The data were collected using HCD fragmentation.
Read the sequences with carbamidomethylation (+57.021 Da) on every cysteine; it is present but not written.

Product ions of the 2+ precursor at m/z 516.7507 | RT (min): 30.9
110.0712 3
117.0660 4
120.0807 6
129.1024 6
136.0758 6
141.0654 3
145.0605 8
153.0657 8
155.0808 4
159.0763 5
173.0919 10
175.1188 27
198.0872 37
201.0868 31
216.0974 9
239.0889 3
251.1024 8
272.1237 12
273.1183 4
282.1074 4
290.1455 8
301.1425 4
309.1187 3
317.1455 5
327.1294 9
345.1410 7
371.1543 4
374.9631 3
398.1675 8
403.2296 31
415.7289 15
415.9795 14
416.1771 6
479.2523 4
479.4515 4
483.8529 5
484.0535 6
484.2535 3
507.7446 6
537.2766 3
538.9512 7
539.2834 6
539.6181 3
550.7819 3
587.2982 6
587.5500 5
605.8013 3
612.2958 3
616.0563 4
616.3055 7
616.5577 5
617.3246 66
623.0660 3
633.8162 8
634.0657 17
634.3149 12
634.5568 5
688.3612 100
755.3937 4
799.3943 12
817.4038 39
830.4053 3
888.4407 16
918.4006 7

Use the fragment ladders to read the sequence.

The 2+ precursor ion, m/z 516.7507, has neutral mass 1031.487 Da.

The y series goes from the C-terminus, and its starting value is water plus a proton (19.018):
y1 175.1188: +156.1010 = R
y2 290.1455: +115.0267 = D
y3 403.2296: +113.0841 = L/I
y5 617.3246: +214.0950 = a gap that may be D + V (this step gives no order)
y6 688.3612: +71.0366 = A
y7 817.4038: +129.0426 = E
y8 888.4407: +71.0369 = A
Last y -> MH+ (whole peptide): 144.05 = a gap that may be G + S (this step gives no order)

b ions: N-terminus first, starting mass one proton (1.007):
b2 145.0605: +144.0532 = a gap that may be G + S (this step gives no order)
b3 216.0974: +71.0369 = A
b4 345.1410: +129.0436 = E
b5 416.1771: +71.0361 = A

These steps get as far as <gap 144.0532>AEA<gap 214.0950>LDR, leaving the gaps open. Read L as L or I.

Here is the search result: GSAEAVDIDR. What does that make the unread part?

144.0532 = GS (calculated 144.053)
214.0950 = VD (calculated 214.095)
Peptide mass: 1031.488 Da (calculated).

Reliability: very strong, 99%
Ion assignments: 175.1188 y(1) +R, 290.1455 y(2) +D, 403.2296 y(3) +I, 617.3246 y(5) +VD, 688.3612 y(6) +A, 817.4038 y(7) +E, 888.4407 y(8) +A, 145.0605 b(2) +GS, 216.0974 b(3) +A, 345.1410 b(4) +E, 416.1771 b(5) +A, 273.1183 y(2)-NH3, 799.3943 y(7)-H2O, 198.0872 b(3)-H2O, 327.1294 b(4)-H2O, 398.1675 b(5)-H2O, 117.0660 a(2), 317.1455 a(4), 507.7446 prec-H2O^2, 141.0654 SA-H2O internal, 159.0763 SA internal, 173.0919 AE-CO internal, 201.0868 AE internal, 272.1237 AEA internal